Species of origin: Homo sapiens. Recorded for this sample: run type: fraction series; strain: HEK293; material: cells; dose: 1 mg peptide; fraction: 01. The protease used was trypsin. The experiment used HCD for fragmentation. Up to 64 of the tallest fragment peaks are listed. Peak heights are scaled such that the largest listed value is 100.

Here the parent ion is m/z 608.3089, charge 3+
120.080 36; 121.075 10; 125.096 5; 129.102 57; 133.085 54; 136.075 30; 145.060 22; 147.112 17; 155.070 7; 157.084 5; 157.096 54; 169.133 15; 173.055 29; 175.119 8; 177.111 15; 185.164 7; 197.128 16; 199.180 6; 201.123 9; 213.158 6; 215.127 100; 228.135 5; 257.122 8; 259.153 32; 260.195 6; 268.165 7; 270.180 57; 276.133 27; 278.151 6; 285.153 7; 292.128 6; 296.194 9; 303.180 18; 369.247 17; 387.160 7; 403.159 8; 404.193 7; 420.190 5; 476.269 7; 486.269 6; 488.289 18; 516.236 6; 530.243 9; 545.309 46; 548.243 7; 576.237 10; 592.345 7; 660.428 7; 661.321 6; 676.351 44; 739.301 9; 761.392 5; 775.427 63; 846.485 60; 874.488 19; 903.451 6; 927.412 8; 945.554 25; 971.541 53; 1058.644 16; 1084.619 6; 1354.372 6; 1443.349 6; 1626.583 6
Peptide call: [Carbamyl]-EFQQYLPVVMGPLMK (confidence 99%)
Modified residues: carbamylation on the N-terminus
Elemental formula: C84H131N19O22S2
Calculated mass: 1821.9157 Da
Precursor error: -6.0 ppm
Intensity explained: 43%
Bonds covered: 11 of 14
Taxon: Homo sapiens
Precursor neutral mass: 1821.905 Da
Ion assignments: 120.08 is imm. F; 129.10 is y1-H2O; 136.08 is imm. Y; 145.06 is a1; 147.11 is y1; 173.06 is b1; 268.17 is internal GPL; 278.15 is y2; 292.13 is a2; 296.19 is internal PVV; 404.19 is internal FQQ; 420.19 is a3; 486.27 is y9^2+; 488.29 is y4; 545.31 is y5; 548.24 is a4; 576.24 is b4; 676.35 is y6; 739.30 is b5; 775.43 is y7; 874.49 is y8; 971.54 is y9; 1084.62 is y10